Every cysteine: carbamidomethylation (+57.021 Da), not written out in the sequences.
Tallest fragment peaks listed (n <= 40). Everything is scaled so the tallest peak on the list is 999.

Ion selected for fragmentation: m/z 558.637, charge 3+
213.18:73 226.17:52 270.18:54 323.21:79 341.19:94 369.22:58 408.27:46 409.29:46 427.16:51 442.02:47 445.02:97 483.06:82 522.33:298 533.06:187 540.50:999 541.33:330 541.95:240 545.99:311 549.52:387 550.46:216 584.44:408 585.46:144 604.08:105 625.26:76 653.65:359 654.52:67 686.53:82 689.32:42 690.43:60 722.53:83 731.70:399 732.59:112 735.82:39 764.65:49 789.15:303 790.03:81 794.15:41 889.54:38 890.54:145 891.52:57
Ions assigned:
- 584.44: y6
- 604.08: y11(2+)
- 653.65: y12(2+) +V
- 731.70: y14(2+) +GV
- 789.15: y15(2+) +D
- 213.18: b2 +PD
- 270.18: b3 +G
- 369.22: b4 +V
- 545.99: b10(2+)
- 686.53: b13(2+) +PAL
- 735.82: b14(2+) +V
- 764.65: b15(2+) +G
- 722.53: y14-18(2+)
- 341.19: a4
- 585.46: y6 13C
Assignment: PDGVVVHRDDPALVGK - almost certain
Elemental formula: C73H120N22O23
Monoisotopic mass: 1672.8897 Da
Matched intensity: 40%
Bond coverage: 9 of 15
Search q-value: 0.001
From protein: Transcription regulatory protein SNF6 (SNF6, P18888)
Protein positions: 201-216
Species: Saccharomyces cerevisiae
Peptide ends: one end was not made by the enzyme
Order not shown by the fragments: V6-D10, P11-L13

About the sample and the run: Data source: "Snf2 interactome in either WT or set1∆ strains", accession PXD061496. The biological source of the sample is Saccharomyces cerevisiae. The sample: material: Snf2-GFP affinity purification; extract: GFP nanobody pull-down, in-gel trypsin digest. Proteolytic enzyme: trypsin. Acquisition was done on Orbitrap Fusion. Expect fragment mass errors of up to 0.5 m/z.